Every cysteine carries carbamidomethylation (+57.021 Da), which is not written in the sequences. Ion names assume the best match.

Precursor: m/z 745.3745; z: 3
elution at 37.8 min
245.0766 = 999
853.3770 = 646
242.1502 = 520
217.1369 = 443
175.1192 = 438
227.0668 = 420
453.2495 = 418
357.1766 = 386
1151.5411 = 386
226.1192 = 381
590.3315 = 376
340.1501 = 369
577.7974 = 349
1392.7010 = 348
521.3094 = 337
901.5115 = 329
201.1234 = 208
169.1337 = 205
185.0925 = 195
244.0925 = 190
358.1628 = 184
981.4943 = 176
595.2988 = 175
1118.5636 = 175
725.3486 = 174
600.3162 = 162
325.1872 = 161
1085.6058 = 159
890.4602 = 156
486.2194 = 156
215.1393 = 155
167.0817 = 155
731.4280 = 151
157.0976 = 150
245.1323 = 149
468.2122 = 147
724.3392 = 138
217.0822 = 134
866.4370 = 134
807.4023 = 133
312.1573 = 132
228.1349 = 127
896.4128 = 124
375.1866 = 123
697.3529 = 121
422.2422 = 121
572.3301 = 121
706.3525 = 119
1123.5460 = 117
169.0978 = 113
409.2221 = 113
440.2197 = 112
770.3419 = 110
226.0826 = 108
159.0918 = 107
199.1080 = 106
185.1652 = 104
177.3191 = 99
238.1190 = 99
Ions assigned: W immonium at 159.09, y1 at 175.12, a2 at 217.08, b2-H2O at 227.07, b2 at 245.08, b3-H2O at 340.15, internal-DLQ at 357.18, b3 at 358.16, y3 at 409.22, b4-H2O at 468.21, b4 at 486.22, b11 2+ at 577.80, y4 at 595.30, y5 at 724.34, y6 at 853.38, y15-NH3 2+ at 866.44, y7 at 981.49, y12 at 1392.70
Likeliest peptide: EDLQLDKPASGVKEEWYAR (confidence 99%)
Modifications: none
Chemical formula: C99H152N26O33
Theoretical neutral mass: 2233.1015 Da
Protein: General transcription factor II-I (GTF2I, P78347)
Residues: 444-462
Protein's organism: Homo sapiens
Neutral mass: 2233.102 Da
Stretches of unproven order: E1-D2, L5-K7, P8-G11, Y17-A18

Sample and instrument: Sample species: Homo sapiens. Conditions of this sample: strain: M9-ENL1; material: cell lysate; extract: neutravidin pull-down with biotinylated micheliolide probe. The proteins underwent trypsin digestion. MS/MS on Q Exactive Plus, fragmentation by HCD.